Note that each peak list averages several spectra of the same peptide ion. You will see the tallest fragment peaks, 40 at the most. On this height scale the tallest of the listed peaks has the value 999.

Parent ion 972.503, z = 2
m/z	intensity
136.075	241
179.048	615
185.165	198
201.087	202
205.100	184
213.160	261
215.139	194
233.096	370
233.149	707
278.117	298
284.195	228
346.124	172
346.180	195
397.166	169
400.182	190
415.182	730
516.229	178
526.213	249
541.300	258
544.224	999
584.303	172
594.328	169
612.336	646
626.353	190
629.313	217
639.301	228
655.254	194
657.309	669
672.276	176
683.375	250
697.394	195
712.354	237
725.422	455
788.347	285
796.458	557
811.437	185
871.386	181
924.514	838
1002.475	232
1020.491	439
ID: VLAEQALAQPTTDELMTL
ID confidence: 0.90
Modifications: none
Molecular formula: C84H142N20O30S
Calculated monoisotopic mass: 1942.9921 Da
Intensity explained: 68%
Source protein: Phosphoenolpyruvate-protein phosphotransferase (ptsI, P08839)
Location: 547-564
Organism: Escherichia coli
What each peak is: 233.149 y2, 1020.491 y9, 213.160 b2, 284.195 b3, 541.300 b5, 612.336 b6, 725.422 b7, 796.458 b8, 924.514 b9, 215.139 y2-H2O, 346.180 y3-H2O, 1002.475 y9-H2O, 594.328 b6-H2O, 185.165 a2, 201.087 AE internal, 205.100 MT-CO internal, 233.096 MT internal, 346.124 TDE internal, 400.182 AEQA internal, 415.182 PTTD internal, 544.224 PTTDE internal, 657.309 PTTDEL internal

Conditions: In terms of species, the sample is from Escherichia coli. Fragment ions were generated by HCD.